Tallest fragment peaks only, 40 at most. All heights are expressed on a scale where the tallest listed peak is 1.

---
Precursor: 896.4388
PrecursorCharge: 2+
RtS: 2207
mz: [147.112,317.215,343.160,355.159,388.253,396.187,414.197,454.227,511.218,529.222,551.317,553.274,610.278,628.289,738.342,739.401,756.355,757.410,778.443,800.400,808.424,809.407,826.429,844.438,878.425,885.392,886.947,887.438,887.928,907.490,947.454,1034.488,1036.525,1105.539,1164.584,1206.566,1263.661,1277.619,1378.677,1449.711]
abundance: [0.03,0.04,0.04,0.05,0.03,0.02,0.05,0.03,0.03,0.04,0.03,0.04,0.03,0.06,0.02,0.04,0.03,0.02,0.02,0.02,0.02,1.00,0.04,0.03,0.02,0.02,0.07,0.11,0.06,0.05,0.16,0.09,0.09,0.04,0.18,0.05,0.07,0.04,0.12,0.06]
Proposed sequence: SSPAADVQEENLYAAVK
Match probability: 99%
Runners-up: none found
Precursor error: -3.1 ppm
Bonds covered: 12 of 16
Order not fixed by the main ion series: P3-A4, N11-L12, A15-V16
Fragment annotation: y15(2+) = 809.41; y10 = 1164.58; y12 = 1378.68; prec-H2O(2+) = 887.44; y9 = 1036.53; y11 = 1263.66; prec-NH3(2+) = 887.93; b7 = 628.29; y13 = 1449.71; internal PAAD = 355.16; y8 = 907.49; b5 = 414.20; b4 = 343.16; b6 = 529.22; y3 = 317.22; y4 = 388.25; b8 = 756.36; b7-H2O = 610.28; b6-H2O = 511.22; y1 = 147.11; internal PAADV = 454.23; y5 = 551.32; y15-H2O(2+) = 800.40; y7 = 778.44; b5-H2O = 396.19; b8-H2O = 738.34; b9 = 885.39

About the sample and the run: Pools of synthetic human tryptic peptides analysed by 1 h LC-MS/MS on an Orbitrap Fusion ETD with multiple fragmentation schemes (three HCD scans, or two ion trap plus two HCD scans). The sample: run type: standard. Acquired with HCD fragmentation. No biological sample was used; the peptides were synthesised.